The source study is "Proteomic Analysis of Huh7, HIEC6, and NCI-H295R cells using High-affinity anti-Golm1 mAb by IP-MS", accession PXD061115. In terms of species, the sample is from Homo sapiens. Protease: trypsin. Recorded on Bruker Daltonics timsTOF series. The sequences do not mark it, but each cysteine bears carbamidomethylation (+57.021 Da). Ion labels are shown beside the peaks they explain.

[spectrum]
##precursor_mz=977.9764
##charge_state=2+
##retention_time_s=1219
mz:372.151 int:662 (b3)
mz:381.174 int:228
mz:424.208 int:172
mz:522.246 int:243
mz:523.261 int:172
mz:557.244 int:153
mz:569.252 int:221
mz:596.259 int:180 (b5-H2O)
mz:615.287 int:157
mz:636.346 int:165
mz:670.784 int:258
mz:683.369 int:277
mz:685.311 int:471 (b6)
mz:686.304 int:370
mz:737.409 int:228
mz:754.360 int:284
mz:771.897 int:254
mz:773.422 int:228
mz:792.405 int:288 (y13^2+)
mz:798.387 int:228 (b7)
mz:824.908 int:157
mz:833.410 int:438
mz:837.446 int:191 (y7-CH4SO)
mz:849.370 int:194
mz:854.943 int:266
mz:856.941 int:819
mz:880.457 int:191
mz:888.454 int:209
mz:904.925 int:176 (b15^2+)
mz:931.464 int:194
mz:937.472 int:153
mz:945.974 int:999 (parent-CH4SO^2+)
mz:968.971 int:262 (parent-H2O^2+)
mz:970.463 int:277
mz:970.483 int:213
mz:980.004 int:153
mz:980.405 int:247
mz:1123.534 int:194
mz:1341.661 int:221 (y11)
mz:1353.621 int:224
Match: DQQLEALQQEHLDLM(ox)K
Estimated confidence: 90%
Elemental formula: C82H135N23O30S
Monoisotopic mass: 1953.9466 Da
Error: -4.3 ppm
Explained intensity: 33%
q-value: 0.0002
Species: Homo sapiens